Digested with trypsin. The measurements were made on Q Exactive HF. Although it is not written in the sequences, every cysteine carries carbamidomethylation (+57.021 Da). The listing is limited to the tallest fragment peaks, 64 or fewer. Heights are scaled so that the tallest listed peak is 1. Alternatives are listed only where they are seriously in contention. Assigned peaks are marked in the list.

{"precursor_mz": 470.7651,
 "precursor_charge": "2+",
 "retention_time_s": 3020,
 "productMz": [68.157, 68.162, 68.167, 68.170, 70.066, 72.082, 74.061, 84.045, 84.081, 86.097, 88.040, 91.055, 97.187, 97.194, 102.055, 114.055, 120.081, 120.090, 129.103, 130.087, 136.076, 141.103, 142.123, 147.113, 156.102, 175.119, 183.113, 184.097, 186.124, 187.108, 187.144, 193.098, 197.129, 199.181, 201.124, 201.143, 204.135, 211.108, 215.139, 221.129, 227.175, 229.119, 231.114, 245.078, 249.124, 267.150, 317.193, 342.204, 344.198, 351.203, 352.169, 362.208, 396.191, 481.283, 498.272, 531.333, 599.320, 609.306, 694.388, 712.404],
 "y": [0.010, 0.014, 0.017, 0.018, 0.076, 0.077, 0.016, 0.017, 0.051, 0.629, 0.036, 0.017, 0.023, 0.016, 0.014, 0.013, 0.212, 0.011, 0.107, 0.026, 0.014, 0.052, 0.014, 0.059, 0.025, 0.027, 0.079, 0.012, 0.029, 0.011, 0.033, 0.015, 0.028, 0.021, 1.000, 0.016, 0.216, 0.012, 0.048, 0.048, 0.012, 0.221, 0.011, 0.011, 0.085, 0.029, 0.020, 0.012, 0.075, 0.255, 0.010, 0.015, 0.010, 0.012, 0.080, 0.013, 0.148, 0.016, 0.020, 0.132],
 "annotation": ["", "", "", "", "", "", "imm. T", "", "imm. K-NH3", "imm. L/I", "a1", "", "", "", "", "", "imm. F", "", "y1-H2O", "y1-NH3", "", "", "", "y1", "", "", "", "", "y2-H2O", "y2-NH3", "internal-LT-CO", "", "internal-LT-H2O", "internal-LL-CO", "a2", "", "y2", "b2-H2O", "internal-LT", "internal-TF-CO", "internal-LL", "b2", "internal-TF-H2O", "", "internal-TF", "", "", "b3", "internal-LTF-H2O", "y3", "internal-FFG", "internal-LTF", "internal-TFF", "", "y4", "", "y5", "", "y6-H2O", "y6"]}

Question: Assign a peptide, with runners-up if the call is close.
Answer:
1. DLLTFFGK (99%)

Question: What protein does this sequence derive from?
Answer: Hexamerin-like protein 4 (E0WBM9, Locusta migratoria), residues 374 to 381.